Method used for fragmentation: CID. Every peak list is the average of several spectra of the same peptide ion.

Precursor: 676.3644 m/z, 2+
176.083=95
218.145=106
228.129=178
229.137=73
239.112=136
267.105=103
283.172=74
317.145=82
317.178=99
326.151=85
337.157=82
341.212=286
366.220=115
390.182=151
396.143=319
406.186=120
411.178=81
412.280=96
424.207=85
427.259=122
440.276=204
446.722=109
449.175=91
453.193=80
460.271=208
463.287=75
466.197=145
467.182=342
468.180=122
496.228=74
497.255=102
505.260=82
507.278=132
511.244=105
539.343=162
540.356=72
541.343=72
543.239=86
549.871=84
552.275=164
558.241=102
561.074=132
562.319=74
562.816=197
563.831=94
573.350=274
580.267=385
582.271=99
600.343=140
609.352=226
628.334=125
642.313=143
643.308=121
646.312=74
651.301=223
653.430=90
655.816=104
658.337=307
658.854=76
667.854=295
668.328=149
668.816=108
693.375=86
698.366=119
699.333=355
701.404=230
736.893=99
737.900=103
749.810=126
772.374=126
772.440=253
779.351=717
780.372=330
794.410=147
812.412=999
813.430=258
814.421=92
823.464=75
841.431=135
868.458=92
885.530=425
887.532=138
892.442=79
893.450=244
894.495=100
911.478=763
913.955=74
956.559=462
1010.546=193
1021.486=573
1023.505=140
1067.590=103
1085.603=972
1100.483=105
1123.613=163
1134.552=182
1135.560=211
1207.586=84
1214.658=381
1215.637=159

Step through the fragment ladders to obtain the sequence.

With a charge of 2+, the precursor at m/z 676.3644 amounts to 1350.714 Da as a neutral molecule.

Stepping through the y ions from the C-terminus, beginning from water plus a proton (19.018):
y2 218.145: +199.127 = a gap, perhaps A + K
y4 460.271: +242.126 = a gap, perhaps E + L/I, or K + N
y5 573.350: +113.079 = L/I
y6 701.404: +128.054 = Q
y7 772.440: +71.036 = A
y8 885.530: +113.090 = L/I
y9 956.559: +71.029 = A
y10 1085.603: +129.044 = E
y11 1214.658: +129.055 = E
From the last y ion up to MH+: 137.06 = H

Reading the b ions from the N-terminus, with a proton (1.007) as the start:
b2 267.105: +266.098 = a gap, perhaps E + H
b3 396.143: +129.038 = E
b4 467.182: +71.039 = A
b5 580.267: +113.085 = L/I
b6 651.301: +71.034 = A
b7 779.351: +128.050 = Q
b8 892.442: +113.091 = L/I
b9 1021.486: +129.044 = E
b10 1134.552: +113.066 = L/I
From the last b ion to the whole peptide (MH+, less water): 199.16 = a gap, not read here

Sequence with mass gaps: HEEALAQLEL[199.127 Da]. Each L may be isoleucine.

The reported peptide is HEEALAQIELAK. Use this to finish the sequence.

AK accounts for the 199.127 gap (calc. 199.132).
Calculated mass 1350.714 Da; observed 1350.714 Da.

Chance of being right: 99%
Assignments: y(2) (218.15); a(2) (239.11); b(2) (267.11); b(6)-H2O²⁺ (317.15); b(6)²⁺ (326.15); b(7)²⁺ (390.18); b(3) (396.14); b(8)²⁺ (446.72); b(4)-H2O (449.18); y(4) (460.27); b(4) (467.18); b(4) 13C (468.18); b(9)²⁺ (511.24); a(5) (552.28); y(5) (573.35); b(5) (580.27); b(6) (651.30); precursor-NH3²⁺ (667.85); y(6) (701.40); y(7) (772.44); b(7) (779.35); y(8) (885.53); b(8) (892.44); y(9) (956.56); b(9) (1021.49); y(10)-H2O (1067.59); y(10) (1085.60); b(10) (1134.55); b(10) 13C (1135.56); y(11) (1214.66)